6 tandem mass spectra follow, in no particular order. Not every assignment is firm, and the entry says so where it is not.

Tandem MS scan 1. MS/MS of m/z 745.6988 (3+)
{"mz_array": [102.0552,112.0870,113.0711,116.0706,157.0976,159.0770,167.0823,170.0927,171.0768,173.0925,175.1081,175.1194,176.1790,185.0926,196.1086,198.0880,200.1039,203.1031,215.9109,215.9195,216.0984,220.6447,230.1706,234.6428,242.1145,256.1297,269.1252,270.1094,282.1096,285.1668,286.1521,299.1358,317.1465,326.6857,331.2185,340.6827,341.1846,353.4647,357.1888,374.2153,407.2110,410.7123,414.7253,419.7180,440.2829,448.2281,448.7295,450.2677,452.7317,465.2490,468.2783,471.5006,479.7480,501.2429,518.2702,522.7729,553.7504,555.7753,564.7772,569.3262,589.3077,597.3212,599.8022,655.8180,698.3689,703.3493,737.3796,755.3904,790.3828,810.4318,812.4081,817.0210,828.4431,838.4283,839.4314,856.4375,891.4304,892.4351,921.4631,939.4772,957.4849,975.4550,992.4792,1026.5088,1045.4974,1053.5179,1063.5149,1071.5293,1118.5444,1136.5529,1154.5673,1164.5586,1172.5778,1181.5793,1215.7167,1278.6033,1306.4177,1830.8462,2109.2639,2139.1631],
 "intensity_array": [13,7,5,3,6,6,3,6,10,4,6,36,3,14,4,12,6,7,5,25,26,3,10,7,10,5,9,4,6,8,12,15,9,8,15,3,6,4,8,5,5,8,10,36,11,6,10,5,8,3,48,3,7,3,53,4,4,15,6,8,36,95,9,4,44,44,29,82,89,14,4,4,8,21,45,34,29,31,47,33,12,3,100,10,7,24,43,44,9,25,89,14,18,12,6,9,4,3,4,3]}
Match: none found
Neutral mass: 2234.075 Da

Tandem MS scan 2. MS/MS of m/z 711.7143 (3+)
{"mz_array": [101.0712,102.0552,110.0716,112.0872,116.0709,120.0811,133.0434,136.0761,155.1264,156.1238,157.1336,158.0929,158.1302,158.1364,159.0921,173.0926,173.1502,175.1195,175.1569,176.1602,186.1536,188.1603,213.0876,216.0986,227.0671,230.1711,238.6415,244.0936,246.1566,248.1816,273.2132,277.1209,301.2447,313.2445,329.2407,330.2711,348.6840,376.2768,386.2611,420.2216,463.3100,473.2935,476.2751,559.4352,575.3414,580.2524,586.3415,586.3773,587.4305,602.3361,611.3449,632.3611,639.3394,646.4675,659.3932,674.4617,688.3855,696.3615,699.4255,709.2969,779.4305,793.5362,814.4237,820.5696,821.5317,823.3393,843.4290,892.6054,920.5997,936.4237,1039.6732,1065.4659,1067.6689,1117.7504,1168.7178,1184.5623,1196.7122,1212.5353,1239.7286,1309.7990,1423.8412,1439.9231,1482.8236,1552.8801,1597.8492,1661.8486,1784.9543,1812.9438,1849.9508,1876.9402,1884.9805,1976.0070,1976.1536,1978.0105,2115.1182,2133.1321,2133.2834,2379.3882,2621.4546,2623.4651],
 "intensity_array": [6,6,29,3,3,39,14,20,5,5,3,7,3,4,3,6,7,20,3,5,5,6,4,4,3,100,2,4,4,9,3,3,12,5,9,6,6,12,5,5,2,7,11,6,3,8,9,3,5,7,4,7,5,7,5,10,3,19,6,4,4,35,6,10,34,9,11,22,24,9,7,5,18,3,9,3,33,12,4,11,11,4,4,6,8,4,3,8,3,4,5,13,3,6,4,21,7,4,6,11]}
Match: (tmt)-K(tmt)SFVFELNEC(cam)ASSR picked at isotope +1, 0.99
Modified residues: a TMT 6/10/11-plex tag on the N-terminus, a TMT 6/10/11-plex tag on K1 and carbamidomethylation on C10 | Neutral mass: 2132.121 Da (M+1 peak) | Stretches of unproven order: A11-S13
Peak labels: 175.1195: y_1, 420.2216: y_4, 580.2524: y_5, 709.2969: y_6, 823.3393: y_7, 936.4237: y_8, 1065.4659: y_9, 1212.5353: y_10, 587.4305: b_1, 674.4617: b_2, 821.5317: b_3, 920.5997: b_4, 1067.6689: b_5, 1196.7122: b_6, 1309.7990: b_7, 1423.8412: b_8, 1552.8801: b_9, 158.0929: y_1-NH3, 559.4352: a_1, 646.4675: a_2, 793.5362: a_3, 892.6054: a_4, 1039.6732: a_5, 1168.7178: a_6, 102.0552: imm E, 112.0872: imm R-NH3, 120.0811: imm F, 133.0434: imm C(cam), 230.1711: intact tag

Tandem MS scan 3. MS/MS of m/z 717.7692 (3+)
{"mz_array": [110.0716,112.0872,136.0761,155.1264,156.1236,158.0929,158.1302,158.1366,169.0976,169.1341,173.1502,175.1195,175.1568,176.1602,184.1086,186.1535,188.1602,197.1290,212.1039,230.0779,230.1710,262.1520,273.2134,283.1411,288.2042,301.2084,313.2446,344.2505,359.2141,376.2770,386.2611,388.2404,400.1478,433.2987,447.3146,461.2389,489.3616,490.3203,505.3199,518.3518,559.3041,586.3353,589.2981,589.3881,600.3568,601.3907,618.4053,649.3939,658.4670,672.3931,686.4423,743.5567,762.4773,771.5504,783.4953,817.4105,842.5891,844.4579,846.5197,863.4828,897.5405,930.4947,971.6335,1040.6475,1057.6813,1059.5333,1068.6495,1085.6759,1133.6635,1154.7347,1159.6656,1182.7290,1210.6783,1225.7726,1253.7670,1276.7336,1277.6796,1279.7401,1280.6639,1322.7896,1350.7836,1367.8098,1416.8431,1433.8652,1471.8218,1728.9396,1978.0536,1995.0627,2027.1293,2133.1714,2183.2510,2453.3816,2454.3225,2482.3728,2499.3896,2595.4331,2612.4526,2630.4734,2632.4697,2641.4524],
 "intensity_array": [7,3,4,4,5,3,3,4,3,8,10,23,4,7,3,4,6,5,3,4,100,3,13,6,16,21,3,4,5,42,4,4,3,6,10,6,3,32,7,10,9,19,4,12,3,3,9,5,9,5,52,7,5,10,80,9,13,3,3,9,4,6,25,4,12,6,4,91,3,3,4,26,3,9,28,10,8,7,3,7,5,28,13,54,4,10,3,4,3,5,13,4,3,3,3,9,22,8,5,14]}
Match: (tmt)-AK(tmt)IAENPANPPVGGK(tmt) picked at isotope +1, 0.99
Modified residues: a TMT 6/10/11-plex tag on the N-terminus, a TMT 6/10/11-plex tag on K2 and a TMT 6/10/11-plex tag on K15 | Neutral mass: 2150.286 Da (M+1 peak) | Stretches of unproven order: none
Peak labels: 376.2770: y_1, 433.2987: y_2, 490.3203: y_3, 589.3881: y_4, 686.4423: y_5, 783.4953: y_6, 897.5405: y_7, 301.2084: b_1, 658.4670: b_2, 771.5504: b_3, 842.5891: b_4, 971.6335: b_5, 1085.6759: b_6, 1182.7290: b_7, 1253.7670: b_8, 1367.8098: b_9, 1068.6495: b_6-NH3, 1350.7836: b_9-NH3, 273.2134: a_1, 743.5567: a_3, 1057.6813: a_6, 1154.7347: a_7, 1225.7726: a_8, 169.0976: internal PA, 169.1341: internal PV-CO, 184.1086: internal NP-CO, 197.1290: internal PV, 212.1039: internal NP, 283.1411: internal NPA, 230.1710: intact tag

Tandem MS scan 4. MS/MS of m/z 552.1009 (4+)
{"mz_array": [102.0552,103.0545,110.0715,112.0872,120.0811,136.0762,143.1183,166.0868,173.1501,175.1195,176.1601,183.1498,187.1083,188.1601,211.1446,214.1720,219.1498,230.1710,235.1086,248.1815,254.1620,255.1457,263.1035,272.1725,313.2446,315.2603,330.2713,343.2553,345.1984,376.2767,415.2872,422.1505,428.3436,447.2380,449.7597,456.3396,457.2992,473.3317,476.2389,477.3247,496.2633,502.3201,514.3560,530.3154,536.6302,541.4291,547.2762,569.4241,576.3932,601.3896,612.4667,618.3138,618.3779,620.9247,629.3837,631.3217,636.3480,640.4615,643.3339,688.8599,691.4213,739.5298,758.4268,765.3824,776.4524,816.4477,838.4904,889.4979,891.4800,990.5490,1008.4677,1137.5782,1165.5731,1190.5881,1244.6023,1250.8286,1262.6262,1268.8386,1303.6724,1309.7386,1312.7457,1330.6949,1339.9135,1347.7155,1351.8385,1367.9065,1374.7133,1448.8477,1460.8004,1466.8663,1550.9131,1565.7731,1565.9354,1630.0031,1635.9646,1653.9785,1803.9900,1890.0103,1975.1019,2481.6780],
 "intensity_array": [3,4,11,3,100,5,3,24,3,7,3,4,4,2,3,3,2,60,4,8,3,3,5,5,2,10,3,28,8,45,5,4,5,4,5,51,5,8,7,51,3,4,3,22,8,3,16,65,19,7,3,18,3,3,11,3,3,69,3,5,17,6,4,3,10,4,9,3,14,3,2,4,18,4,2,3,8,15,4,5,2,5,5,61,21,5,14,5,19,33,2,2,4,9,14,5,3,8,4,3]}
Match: (tmt)-ILLAVN(deam)GK(tmt)VFDVTK(tmt), 0.99
Modified residues: a TMT 6/10/11-plex tag on the N-terminus, deamidation on N6, a TMT 6/10/11-plex tag on K8 and a TMT 6/10/11-plex tag on K14 | Precursor mass error: -0.4 ppm | Neutral mass: 2204.374 Da | Stretches of unproven order: G7-K8
Peak labels: 376.2767: y_1, 477.3247: y_2, 576.3932: y_3, 691.4213: y_4, 838.4904: y_5, 1351.8385: y_8, 1466.8663: y_9, 1565.9354: y_10, 343.2553: b_1, 456.3396: b_2, 569.4241: b_3, 640.4615: b_4, 739.5298: b_5, 1268.8386: b_8, 1367.9065: b_9, 1630.0031: b_11, 1448.8477: y_9-H2O, 1250.8286: b_8-H2O, 315.2603: a_1, 428.3436: a_2, 541.4291: a_3, 612.4667: a_4, 1339.9135: a_9, 235.1086: internal FD-CO, 263.1035: internal FD, 415.2872: internal GK(tmt), 514.3560: internal GK(tmt)V, 530.3154: internal N(deam)GK(tmt), 629.3837: internal VN(deam)GK(tmt), 120.0811: imm F, 230.1710: intact tag

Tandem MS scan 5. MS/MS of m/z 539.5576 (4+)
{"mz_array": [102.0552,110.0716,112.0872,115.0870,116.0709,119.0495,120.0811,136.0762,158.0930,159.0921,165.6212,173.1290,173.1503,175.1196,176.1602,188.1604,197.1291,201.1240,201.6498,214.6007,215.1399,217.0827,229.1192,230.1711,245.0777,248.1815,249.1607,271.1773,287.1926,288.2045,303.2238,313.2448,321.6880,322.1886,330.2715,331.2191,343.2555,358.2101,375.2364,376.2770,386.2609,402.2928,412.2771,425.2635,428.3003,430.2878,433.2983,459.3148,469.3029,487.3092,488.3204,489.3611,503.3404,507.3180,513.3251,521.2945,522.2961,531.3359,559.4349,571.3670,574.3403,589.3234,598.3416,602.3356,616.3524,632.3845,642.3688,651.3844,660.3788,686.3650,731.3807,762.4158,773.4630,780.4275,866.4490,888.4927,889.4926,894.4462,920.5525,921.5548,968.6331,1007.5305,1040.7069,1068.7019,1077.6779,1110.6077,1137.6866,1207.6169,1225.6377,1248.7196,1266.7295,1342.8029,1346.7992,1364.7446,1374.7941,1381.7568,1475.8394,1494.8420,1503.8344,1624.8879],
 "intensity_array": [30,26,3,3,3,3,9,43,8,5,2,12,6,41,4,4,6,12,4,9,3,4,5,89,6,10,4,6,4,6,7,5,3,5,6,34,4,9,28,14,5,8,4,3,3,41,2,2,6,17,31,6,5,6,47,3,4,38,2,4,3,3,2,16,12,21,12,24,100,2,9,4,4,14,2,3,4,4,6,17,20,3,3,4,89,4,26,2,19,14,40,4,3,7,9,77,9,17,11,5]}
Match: (tmt)-TVTEIDEK(tmt)EYISLR picked at isotope +1, 0.99
Modified residues: a TMT 6/10/11-plex tag on the N-terminus and a TMT 6/10/11-plex tag on K8 | Neutral mass: 2154.201 Da (M+1 peak) | Stretches of unproven order: none
Peak labels: 175.1196: y_1, 288.2045: y_2, 375.2364: y_3, 488.3204: y_4, 651.3844: y_5, 780.4275: y_6, 1137.6866: y_7, 1266.7295: y_8, 1381.7568: y_9, 1494.8420: y_10, 331.2191: b_1, 430.2878: b_2, 531.3359: b_3, 660.3788: b_4, 773.4630: b_5, 888.4927: b_6, 1374.7941: b_8, 1503.8344: b_9, 158.0930: y_1-NH3, 271.1773: y_2-NH3, 358.2101: y_3-NH3, 762.4158: y_6-H2O, 1248.7196: y_8-H2O, 412.2771: b_2-H2O, 513.3251: b_3-H2O, 642.3688: b_4-H2O, 303.2238: a_1, 402.2928: a_2, 503.3404: a_3, 632.3845: a_4, 1346.7992: a_8, 1475.8394: a_9, 173.1290: internal VT-CO, 201.1240: internal VT, 217.0827: internal DE-CO, 229.1192: internal ID, 245.0777: internal DE, 459.3148: internal EK(tmt)-CO, 487.3092: internal EK(tmt), 598.3416: internal EK(tmt)E-H2O, 602.3356: internal DEK(tmt), 616.3524: internal EK(tmt)E, 731.3807: internal DEK(tmt)E, 102.0552: imm E, 112.0872: imm R-NH3, 136.0762: imm Y, 230.1711: intact tag, 889.4926: b_6 isotope

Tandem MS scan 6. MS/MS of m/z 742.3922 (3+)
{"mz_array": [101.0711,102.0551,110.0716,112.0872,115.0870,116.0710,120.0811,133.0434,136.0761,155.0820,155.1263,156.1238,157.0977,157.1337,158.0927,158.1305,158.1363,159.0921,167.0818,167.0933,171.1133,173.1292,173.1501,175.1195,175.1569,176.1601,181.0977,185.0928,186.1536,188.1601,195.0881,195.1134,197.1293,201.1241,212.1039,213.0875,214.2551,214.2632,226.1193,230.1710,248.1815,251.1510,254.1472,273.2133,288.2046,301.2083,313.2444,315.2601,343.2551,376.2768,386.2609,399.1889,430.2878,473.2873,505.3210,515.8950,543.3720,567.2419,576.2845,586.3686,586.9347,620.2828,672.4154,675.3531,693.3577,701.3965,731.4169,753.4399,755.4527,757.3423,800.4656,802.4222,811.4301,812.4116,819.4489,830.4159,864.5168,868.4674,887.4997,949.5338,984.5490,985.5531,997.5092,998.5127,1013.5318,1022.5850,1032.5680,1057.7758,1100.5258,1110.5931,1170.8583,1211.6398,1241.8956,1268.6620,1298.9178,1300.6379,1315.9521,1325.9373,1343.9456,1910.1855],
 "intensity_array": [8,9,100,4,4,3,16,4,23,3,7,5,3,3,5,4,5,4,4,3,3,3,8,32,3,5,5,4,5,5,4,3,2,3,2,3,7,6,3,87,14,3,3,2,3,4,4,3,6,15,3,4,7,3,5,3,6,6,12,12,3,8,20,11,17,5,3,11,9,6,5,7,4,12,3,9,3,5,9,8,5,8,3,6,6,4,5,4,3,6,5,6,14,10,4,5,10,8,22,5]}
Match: (tmt)-ISIEM(ox)HGTLEDQLSHLR picked at isotope +1, 0.99
Modified residues: a TMT 6/10/11-plex tag on the N-terminus and oxidation on M5 | Neutral mass: 2224.155 Da (M+1 peak) | Stretches of unproven order: Q12-H15
Peak labels: 175.1195: y_1, 288.2046: y_2, 753.4399: y_6, 868.4674: y_7, 997.5092: y_8, 1110.5931: y_9, 1211.6398: y_10, 1268.6620: y_11, 343.2551: b_1, 430.2878: b_2, 543.3720: b_3, 672.4154: b_4, 819.4489: b_5, 1013.5318: b_7, 158.0927: y_1-NH3, 755.4527: b_5-CH4SO, 949.5338: b_7-CH4SO, 315.2601: a_1, 101.0711: imm Q, 102.0551: imm E, 110.0716: imm H, 112.0872: imm R-NH3, 230.1710: intact tag, 998.5127: y_8 isotope

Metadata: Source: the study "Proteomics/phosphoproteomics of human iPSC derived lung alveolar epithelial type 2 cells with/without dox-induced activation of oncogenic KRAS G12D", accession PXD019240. Sample species: Homo sapiens. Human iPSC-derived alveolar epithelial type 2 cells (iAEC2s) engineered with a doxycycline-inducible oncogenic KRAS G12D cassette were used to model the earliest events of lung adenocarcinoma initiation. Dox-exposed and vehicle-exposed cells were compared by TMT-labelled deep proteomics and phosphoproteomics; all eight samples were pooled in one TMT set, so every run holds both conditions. Proteins were proteolysed with trypsin. Measurements were performed with Q Exactive HF-X as the instrument. The software merged each recognised isotope cluster into one peak at charge 1.